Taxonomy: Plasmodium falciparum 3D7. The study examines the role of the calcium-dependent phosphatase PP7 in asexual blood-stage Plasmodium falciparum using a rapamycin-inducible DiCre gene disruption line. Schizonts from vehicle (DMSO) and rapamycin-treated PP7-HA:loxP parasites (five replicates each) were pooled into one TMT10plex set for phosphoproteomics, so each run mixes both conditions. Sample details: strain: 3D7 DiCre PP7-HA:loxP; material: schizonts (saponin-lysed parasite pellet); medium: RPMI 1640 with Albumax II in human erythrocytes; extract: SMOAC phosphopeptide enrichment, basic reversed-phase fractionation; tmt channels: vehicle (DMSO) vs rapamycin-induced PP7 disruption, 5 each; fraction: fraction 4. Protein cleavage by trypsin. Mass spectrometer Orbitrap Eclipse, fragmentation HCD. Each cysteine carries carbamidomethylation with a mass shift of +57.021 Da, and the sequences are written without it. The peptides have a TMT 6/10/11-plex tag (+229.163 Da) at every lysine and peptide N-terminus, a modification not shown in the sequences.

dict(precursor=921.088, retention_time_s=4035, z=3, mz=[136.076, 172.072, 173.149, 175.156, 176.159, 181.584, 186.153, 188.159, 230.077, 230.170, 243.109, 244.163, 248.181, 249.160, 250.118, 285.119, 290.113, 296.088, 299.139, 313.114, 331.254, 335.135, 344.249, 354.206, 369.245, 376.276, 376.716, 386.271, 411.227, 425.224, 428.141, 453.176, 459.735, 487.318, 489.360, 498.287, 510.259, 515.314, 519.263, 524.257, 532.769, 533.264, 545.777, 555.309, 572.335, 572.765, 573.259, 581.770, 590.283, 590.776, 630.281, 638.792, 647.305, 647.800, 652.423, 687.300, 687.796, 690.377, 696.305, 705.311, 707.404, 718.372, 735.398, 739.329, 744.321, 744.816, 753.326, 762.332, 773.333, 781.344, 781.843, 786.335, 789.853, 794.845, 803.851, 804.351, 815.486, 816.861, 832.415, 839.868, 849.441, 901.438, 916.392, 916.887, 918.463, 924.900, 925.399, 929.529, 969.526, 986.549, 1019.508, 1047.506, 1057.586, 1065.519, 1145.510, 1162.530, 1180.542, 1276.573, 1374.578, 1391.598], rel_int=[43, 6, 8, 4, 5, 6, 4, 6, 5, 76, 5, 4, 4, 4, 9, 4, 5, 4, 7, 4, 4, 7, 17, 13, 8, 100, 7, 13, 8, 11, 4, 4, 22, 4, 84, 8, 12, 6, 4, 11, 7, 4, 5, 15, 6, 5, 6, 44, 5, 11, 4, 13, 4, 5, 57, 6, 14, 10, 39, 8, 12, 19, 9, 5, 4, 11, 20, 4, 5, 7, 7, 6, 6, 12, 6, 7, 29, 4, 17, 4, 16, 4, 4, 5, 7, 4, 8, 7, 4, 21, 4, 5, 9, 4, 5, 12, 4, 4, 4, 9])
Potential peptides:
  REGYNS[+79.9663]EDNDNTAGNYYLK | 99%
Modifications: phosphorylation on S6; Monoisotopic mass: 2760.2434 Da; Protein's organism: Plasmodium falciparum; Observed mass: 2760.242 Da
Ion assignments: y1 (376.276), y2 (489.360), y3 (652.423), y4 (815.486), y5 (929.529), y6 (986.549), y7 (1057.586), b1 (386.271), b2 (515.314), b3 (572.335), b4 (735.398), b5 (849.441), b5(2+) (425.224), y6-17 (969.526), b2-17 (498.287), b3-17 (555.309), b4-17 (718.372), b5-17 (832.415), b6-98 (918.463), b6-98(2+) (459.735), b7-98 (1047.506), b7-98(2+) (524.257), b8-98 (1162.530), b8-98(2+) (581.770), b9-98 (1276.573), b9-98(2+) (638.792), b10-98 (1391.598), b10-98(2+) (696.305), b11-98(2+) (753.326), b12-98(2+) (803.851), b15-98(2+) (924.900), a2 (487.318), a4 (707.404), internal GN (172.072), internal DN (230.077), internal AGN (243.109), internal GYN (335.135), imm. Y (136.076), cleaved tag (230.170), b12-98(2+) isotope (804.351), b15-98(2+) isotope (925.399)